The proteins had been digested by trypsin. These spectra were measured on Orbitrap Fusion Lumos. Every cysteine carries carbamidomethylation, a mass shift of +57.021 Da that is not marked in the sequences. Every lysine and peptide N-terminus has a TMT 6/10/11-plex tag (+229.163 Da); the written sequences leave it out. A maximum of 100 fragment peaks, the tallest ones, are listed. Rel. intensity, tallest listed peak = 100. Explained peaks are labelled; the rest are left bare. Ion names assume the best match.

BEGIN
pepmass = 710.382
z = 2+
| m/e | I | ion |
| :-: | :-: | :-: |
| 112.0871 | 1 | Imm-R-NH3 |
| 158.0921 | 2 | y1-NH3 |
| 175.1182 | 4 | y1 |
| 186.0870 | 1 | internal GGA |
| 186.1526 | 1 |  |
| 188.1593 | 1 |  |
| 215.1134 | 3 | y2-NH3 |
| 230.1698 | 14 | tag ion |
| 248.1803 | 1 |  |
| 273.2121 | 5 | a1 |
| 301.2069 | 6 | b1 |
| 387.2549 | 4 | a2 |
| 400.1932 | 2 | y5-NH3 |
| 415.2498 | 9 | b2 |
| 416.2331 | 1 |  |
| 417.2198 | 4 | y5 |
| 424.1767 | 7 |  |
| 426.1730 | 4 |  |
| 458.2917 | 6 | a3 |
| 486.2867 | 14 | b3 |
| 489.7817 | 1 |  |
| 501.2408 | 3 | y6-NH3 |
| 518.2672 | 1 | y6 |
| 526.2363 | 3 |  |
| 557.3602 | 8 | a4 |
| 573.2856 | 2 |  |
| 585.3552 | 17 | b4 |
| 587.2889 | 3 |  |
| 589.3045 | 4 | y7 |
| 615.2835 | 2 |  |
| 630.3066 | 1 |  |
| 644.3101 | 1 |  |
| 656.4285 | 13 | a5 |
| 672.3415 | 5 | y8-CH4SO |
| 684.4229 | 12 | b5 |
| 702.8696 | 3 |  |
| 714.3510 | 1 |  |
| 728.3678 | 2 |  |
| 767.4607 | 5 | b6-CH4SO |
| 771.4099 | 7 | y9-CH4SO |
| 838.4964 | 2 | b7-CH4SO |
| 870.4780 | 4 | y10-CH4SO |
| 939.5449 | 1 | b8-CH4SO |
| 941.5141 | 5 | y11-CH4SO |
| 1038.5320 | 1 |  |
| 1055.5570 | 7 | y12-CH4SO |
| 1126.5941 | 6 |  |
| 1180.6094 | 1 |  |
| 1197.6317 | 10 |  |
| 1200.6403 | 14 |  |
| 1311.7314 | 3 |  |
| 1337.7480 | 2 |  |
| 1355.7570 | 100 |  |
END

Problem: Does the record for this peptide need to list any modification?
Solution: Yes. To report: oxidation on M6.

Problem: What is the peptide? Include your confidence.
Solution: ANAVVM[+15.9949]ATGGAGR (0.99)

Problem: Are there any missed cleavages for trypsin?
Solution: No missed cleavages.